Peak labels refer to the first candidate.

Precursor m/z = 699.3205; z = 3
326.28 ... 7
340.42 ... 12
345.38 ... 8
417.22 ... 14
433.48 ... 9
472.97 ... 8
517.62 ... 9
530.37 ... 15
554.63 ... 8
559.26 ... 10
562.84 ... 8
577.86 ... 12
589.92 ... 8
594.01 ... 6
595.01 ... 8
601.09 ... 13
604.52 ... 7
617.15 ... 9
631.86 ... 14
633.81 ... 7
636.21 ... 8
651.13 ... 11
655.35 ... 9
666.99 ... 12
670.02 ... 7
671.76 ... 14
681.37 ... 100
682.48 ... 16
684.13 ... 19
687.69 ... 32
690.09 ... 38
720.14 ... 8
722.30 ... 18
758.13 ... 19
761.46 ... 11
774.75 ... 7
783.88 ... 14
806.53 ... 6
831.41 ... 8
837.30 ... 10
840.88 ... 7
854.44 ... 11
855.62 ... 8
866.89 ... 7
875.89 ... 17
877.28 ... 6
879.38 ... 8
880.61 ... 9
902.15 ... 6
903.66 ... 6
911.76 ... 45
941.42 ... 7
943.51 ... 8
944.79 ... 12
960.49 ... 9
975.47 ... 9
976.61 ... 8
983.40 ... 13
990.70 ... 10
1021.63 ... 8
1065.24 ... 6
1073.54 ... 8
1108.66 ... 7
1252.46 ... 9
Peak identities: [(417.22, "y4"), (530.37, "y5"), (595.01, "y11++"), (687.69, "y13++"), (761.46, "y14++"), (854.44, "y15++"), (722.30, "b6"), (837.30, "b7"), (1021.63, "b9"), (1108.66, "b10"), (554.63, "b10++"), (670.02, "b12++"), (783.88, "b14++"), (875.89, "b16++"), (911.76, "b17++"), (774.75, "b14-H2O++"), (831.41, "b15-H2O++"), (866.89, "b16-H2O++")]
Possible sequences:
1. ESN[Deamidated]GWFDAISDDDILAAQK [90%]
Chemical formula: C91H134N22O35
Precursor error: +0.7 ppm
Cleavages seen: 12 of 18
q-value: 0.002
Residues whose order the peaks leave open: E1-G4, D13-I14, Q18-K19

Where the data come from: Species in the dataset: Bathymodiolus thermophilus and Bathymodiolus azoricus. Sample conditions: material: gill tissue. Digestion: trypsin. Fragment tolerance: 0.5 m/z.